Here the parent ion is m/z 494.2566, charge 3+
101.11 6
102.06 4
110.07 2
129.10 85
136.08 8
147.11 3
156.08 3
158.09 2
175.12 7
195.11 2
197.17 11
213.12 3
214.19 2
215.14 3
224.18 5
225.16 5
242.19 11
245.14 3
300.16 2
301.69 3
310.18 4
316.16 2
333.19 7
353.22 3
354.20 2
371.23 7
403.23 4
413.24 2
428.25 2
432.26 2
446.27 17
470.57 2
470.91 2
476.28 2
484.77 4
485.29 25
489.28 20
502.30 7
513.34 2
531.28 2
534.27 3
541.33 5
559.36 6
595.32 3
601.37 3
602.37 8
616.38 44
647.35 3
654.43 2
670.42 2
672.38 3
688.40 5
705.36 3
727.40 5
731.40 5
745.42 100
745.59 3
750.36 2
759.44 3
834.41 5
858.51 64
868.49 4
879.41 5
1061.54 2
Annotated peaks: 489.28: y4 | 602.37: y5 | 136.08: imm. Y | 175.12: y1 | 101.11: imm. K | 879.41: b8 | 834.41: y7 | 731.40: y6 | 102.06: imm. E | 595.32: y10 2+ | 647.35: b6 | 301.69: y5 2+ | 245.14: y4 2+ | 534.27: b5 | 705.36: y12 2+ | 531.28: y9 2+ | 432.26: y3 | 750.36: b7 | 1061.54: y9 | 158.09: y1-NH3
Call: AGYKNICEIGKER
Est. probability: 0.90
Modifications: none
Formula: C63H105N19O20S
Precursor mass error: -1.6 ppm
Share of listed intensity explained: 16%
Protein match: site-specific DNA-methyltransferase (adenine-specific) (Amuc_1521, B2ULF5)
Measured neutral mass: 1479.748 Da
Order not shown by the fragments: G2-Y3, K11-E12

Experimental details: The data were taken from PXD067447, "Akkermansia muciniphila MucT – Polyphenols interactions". Biological source: Akkermansia muciniphila ATCC BAA-835. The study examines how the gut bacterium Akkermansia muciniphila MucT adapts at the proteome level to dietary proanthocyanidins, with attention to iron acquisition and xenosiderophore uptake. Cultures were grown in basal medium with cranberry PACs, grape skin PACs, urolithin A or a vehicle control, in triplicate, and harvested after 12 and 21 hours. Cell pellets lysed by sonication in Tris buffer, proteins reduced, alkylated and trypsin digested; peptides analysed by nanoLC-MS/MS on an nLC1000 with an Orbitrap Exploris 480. The sample: strain: MucT (ATCC BAA-835); material: cells; medium: basal medium; treatment: vehicle control; time: 21 h. Digestion: trypsin. Instrument: Orbitrap Exploris 480, HCD.